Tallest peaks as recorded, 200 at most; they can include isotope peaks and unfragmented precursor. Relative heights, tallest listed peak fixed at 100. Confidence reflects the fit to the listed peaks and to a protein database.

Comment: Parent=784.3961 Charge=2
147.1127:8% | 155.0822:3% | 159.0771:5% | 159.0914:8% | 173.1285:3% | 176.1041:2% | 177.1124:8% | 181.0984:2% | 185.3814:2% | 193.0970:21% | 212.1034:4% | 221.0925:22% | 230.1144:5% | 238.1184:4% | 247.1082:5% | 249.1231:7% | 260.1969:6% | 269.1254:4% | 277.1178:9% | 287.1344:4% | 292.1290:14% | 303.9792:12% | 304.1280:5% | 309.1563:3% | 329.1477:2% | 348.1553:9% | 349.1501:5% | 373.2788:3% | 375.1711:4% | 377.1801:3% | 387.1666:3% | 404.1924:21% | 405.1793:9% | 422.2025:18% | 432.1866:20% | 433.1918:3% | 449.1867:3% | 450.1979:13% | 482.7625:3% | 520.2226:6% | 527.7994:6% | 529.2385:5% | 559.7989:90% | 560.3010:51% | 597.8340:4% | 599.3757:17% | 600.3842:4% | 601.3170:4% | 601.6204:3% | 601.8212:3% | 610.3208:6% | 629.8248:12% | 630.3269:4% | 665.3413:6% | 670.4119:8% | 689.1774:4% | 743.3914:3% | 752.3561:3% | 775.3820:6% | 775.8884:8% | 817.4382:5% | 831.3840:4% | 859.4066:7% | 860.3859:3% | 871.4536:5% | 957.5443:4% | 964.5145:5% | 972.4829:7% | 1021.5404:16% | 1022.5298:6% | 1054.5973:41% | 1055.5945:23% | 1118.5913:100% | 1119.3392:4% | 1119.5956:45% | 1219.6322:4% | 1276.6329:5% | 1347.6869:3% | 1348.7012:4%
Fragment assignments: 147.1127 (y1+), 260.1969 (y2+), 373.2788 (y3+), 599.3757 (y5+), 670.4119 (y6+), 964.5145 (y8+), 482.7625 (y8++), 1021.5404 (y9+), 1118.5913 (y10+), 559.7989 (y10++), 1219.6322 (y11+), 610.3208 (y11++), 1347.6869 (y13+), 221.0925 (b2+), 292.1290 (b3+), 349.1501 (b4+), 450.1979 (b5+), 957.5443 (y9-CH4SO+), 1054.5973 (y10-CH4SO+), 527.7994 (y10-CH4SO++), 601.3170 (y11-H2O++), 629.8248 (y12-H2O++), 665.3413 (y13-H2O++), 432.1866 (b5-H2O+), 529.2385 (b6-H2O+), 193.0970 (a2+), 422.2025 (a5+), 775.3820 (precursor-H2O++), 775.8884 (precursor-NH3++), 155.0822 (internal PG), 159.0771 (internal GT), 212.1034 (internal AGT-H2O), 230.1144 (internal AGT), 449.1867 (internal PGFM(ox)), 520.2226 (internal PGFM(ox)A), 433.1918 (b5-H2O+ M+1), 560.3010 (y10++ M+1), 600.3842 (y5+ M+1), 601.8212 (y11-H2O++ M+1), 630.3269 (y12-H2O++ M+1), 1055.5945 (y10-CH4SO+ M+1), 1119.5956 (y10+ M+1), 1348.7012 (y13+ M+1)
Best match: GYAGTPGFM(ox)APELLK, 99%
Chemical formula: C72H110N16O21S
Calculated monoisotopic mass: 1566.7752 Da
Mass error: +1.5 ppm
Intensity explained: 77%
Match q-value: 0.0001
Taxon: Danio rerio
Residues whose order the peaks leave open: G1-Y2, F8-M9, P11-E12

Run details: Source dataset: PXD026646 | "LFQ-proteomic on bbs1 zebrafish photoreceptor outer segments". This sample is of Danio rerio origin. Conditions of this sample: material: photoreceptor outer segments (retina); genotype: bbs1 knockout; time: adult, 5 months; extract: sucrose gradient enriched outer segments. Protein cleavage by trypsin. MS/MS on Q Exactive HF, fragmentation by HCD.